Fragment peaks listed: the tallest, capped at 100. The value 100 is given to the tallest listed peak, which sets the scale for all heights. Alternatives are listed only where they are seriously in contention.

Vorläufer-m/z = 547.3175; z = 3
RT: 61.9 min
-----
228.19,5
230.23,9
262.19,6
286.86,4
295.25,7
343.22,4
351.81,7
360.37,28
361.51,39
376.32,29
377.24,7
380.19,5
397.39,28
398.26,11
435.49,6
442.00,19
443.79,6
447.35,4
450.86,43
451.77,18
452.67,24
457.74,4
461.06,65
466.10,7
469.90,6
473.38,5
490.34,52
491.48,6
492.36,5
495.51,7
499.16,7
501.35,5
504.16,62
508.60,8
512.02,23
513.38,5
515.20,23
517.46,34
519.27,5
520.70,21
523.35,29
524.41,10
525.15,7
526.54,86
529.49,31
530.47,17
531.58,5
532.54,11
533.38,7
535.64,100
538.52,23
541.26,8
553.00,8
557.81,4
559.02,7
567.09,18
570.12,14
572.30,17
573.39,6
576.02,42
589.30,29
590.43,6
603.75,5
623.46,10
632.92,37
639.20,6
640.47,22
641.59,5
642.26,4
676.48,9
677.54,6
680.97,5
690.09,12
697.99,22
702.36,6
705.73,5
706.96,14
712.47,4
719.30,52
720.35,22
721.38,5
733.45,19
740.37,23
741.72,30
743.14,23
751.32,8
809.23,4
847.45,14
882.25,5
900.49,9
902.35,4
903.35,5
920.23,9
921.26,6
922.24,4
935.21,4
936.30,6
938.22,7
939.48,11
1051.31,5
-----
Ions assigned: {"376.32": "y1", "572.30": "b3", "576.02": "b8^2+", "632.92": "b9^2+", "360.37": "y4^2+ or b4^2+", "461.06": "y6^2+ or b6^2+", "719.30": "y4 or b4", "377.24": "y1 iso1"}
Top candidate: [TMT6plex]-QTIM[Oxidation]TTETLK[TMT6plex]
Est. probability: 45%
Not ruled out: none in contention
Measured neutral mass: 1638.931 Da

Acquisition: The sample analysed here came from Homo sapiens. Sample details: run type: fraction series; material: hiPSC-derived pancreatic endocrine cells and adult pancreatic islets (mixed in TMT pool); extract: basic pH reversed-phase peptide fraction. The proteins had been digested by trypsin. The instrument was Orbitrap Fusion, and the fragmentation method was CID. Fragment masses are of low resolution, good to about 0.5 m/z.